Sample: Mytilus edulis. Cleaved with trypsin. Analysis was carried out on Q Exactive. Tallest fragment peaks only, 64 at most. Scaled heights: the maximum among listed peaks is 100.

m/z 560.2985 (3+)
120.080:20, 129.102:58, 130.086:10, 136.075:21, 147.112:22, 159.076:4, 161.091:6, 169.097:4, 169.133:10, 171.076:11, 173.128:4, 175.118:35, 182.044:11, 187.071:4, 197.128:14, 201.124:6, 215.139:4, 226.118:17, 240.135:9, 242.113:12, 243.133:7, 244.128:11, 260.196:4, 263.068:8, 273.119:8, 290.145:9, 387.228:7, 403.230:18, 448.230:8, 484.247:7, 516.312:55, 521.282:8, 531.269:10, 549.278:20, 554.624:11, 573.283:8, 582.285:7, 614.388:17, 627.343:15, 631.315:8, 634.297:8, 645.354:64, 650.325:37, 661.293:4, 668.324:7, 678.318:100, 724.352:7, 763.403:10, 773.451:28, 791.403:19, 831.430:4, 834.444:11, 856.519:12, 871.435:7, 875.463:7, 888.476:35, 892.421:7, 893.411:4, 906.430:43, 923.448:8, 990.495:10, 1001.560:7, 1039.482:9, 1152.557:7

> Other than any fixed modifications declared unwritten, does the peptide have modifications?
None.

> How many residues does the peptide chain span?
Length: 14 residues.

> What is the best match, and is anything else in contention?
RFGSTEIDKELIDR
Match confidence: almost certain

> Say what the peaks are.
- 120.08: immonium F
- 175.12: y1
- 215.14: int(EI-CO)
- 243.13: int(EI)
- 244.13: int(DK)
- 273.12: y2-NH3
- 290.15: y2
- 387.23: y6++
- 403.23: y3
- 448.23: b4
- 516.31: y4
- 521.28: a5
- 531.27: b5-H2O
- 549.28: b5
- 554.62: prec-NH3+++
- 573.28: b10-H2O++
- 582.29: b10++
- 627.34: y5-H2O
- 645.35: y5
- 650.33: a6
- 661.29: b6-NH3
- 678.32: b6
- 763.40: a7
- 773.45: y6
- 791.40: b7
- 888.48: y7
- 906.43: b8
- 1001.56: y8

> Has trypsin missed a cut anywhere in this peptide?
2, C-terminal to R1 and K9.